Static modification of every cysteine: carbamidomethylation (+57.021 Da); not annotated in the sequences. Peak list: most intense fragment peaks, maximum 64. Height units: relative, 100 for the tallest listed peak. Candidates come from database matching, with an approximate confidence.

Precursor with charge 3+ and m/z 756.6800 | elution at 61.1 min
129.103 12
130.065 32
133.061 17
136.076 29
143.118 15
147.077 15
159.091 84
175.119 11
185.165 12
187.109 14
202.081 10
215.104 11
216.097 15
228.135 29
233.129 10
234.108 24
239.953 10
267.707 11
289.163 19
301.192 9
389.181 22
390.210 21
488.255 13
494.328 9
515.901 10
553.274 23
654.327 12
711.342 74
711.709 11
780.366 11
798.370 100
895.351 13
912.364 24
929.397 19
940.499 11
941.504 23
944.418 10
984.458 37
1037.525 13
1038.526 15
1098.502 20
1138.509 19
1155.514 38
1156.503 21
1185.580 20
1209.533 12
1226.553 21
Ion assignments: y1 +R 175.119, y3 +GG 289.163, y4 +T 390.210, y5 +Y 553.274, y6 +T 654.327, y7 +G 711.342, y8 +S 798.370, y9 +W 984.458, y10 +N 1098.502, y11 +G 1155.514, y12 +A 1226.553, b2 +IN 228.135, b9 929.397, y8-H2O 780.366, y11-NH3 1138.509, y12-NH3 1209.533, b9-NH3 912.364, int NS 202.081, int TGG 216.097, immonium Y 136.076, immonium W 159.091
Proposed peptide: INSNDDNGVLAGNWSGTYTGGR - almost certain
Mods: none | Precursor error: -0.9 ppm | Share of listed intensity explained: 62% | Backbone bonds with an ion: 13 of 21 | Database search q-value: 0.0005 | Protein match: Protein-glutamine gamma-glutamyltransferase E (TGM3, Q08188) | Residues: 224-245 | Observed mass: 2267.018 Da | Residues whose order the peaks leave open: I1-N2, S3-V9

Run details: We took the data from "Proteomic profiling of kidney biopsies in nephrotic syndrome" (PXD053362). The sample is from Homo sapiens. Kidney biopsies from children and adults with idiopathic nephrotic syndrome, classified as minimal change disease or focal segmental glomerulosclerosis across three age groups, were laser-microdissected into glomeruli and tubulointerstitium and analysed by label-free proteomics. The aim was to find proteomic patterns related to histological pattern and age. Conditions of this sample: material: laser-microdissected kidney biopsy tissue (FFPE); clinical group: idiopathic nephrotic syndrome. The proteins underwent trypsin digestion. Instrument: Orbitrap Exploris 480, HCD.